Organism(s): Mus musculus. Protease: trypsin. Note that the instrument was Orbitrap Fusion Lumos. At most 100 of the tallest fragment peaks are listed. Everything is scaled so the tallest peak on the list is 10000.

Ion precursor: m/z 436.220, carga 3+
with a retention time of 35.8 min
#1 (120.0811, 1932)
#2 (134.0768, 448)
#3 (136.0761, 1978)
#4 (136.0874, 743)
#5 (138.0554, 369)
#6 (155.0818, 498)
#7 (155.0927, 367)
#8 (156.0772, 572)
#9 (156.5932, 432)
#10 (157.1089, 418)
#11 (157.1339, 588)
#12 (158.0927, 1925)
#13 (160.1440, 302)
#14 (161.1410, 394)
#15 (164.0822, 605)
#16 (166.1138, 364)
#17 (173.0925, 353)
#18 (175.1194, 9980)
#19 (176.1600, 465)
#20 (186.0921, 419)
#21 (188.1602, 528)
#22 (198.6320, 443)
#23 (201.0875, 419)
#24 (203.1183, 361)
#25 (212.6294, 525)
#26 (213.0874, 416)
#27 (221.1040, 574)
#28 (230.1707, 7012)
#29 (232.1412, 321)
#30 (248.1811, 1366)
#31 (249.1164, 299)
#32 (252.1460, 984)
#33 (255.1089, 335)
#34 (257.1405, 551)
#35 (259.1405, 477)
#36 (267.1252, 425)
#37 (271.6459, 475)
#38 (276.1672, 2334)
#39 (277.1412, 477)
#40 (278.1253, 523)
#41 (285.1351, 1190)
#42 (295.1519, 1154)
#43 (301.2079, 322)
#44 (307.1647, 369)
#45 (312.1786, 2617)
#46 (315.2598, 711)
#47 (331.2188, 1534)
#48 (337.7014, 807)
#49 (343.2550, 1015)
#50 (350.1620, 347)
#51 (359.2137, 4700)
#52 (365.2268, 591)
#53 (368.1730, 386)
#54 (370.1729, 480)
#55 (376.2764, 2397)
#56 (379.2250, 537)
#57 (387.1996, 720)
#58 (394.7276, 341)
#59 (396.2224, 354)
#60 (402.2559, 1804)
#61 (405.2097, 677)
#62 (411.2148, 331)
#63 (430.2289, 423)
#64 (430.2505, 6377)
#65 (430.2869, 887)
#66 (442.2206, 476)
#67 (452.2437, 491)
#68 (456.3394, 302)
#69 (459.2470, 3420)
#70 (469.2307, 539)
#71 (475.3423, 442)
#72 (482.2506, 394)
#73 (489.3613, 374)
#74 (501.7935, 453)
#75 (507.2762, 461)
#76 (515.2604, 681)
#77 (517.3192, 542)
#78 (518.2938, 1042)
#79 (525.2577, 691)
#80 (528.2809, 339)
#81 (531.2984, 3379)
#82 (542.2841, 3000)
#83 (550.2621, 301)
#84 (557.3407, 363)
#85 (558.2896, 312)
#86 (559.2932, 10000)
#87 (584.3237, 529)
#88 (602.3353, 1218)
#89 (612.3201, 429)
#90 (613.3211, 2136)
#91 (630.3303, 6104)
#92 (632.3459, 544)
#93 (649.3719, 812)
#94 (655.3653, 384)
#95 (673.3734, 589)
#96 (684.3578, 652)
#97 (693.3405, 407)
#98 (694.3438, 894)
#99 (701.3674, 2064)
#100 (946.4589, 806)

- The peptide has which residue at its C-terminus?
  Arginine, symbol R.

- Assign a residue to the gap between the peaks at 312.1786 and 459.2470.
  Peak-to-peak difference 147.0684; matches phenylalanine (F), residue mass 147.0684.

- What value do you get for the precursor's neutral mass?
  A neutral mass of 1305.638 Da follows from (m/z − 1.00728) × 3.

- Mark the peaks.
  175.12 → y1 +R
312.18 → y2 +H
156.59 → y2 2+
459.25 → y3 +F
359.21 → b1 +(+229.16)-E
430.25 → b2 +A
559.29 → b3 +E
630.33 → b4 +A
701.37 → b5 +A
157.11 → y1-H2O
158.09 → y1-NH3
295.15 → y2-NH3
442.22 → y3-NH3
542.28 → y4-CH4SO
613.32 → y5-CH4SO
684.36 → y6-CH4SO
612.32 → b4-H2O
331.22 → a1
402.26 → a2
531.30 → a3
602.34 → a4
673.37 → a5
173.09 → int. AE-CO
201.09 → int. AE
257.14 → int. FH-CO
285.14 → int. FH
120.08 → imm(F)
230.17 → cleaved tag

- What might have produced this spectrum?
  1. (+229.16)-EAEAAM(+15.99)FHR (confidence 99%)
Probably mixed in: (+229.16)-LSSDRLETR [z=3] - y2 276.17, y3 405.21, b2 430.29, b3 517.32, y4 518.29, b4 632.35